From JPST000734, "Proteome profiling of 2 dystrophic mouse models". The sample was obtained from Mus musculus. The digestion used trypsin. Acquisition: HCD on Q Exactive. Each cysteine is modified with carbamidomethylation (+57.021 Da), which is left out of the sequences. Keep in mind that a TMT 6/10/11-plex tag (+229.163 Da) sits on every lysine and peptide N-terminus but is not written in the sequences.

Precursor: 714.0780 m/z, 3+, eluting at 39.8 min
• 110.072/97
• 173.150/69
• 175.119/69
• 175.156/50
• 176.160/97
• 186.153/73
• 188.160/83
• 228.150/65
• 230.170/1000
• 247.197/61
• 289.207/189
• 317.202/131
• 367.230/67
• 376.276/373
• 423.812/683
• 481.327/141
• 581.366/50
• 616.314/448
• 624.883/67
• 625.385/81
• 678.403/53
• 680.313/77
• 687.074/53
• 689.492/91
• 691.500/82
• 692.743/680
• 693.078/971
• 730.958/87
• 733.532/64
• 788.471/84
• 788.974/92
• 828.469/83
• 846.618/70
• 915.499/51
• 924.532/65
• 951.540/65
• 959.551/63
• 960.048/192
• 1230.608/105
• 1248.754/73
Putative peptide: SM(ox)TDVLSAEDIKK
Certainty: 0.99
Mods: oxidation on M2 | Error: +2.6 ppm
Peak assignments: 376.276: y1, 733.532: y2, 846.618: y3, 423.812: y3++, 481.327: y4++, 581.366: y6++, 1248.754: y7, 624.883: y7++, 730.958: y9++, 788.471: y10++, 317.202: b1, 680.313: b4, 616.314: b4-CH4SO, 828.469: b6-CH4SO, 915.499: b7-CH4SO, 1230.608: b10-CH4SO, 289.207: a1, 692.743: precursor-CH4SO+++, 230.170: cleaved tag, 625.385: y7++ 13C, 693.078: precursor-CH4SO+++ 13C, 788.974: y10++ 13C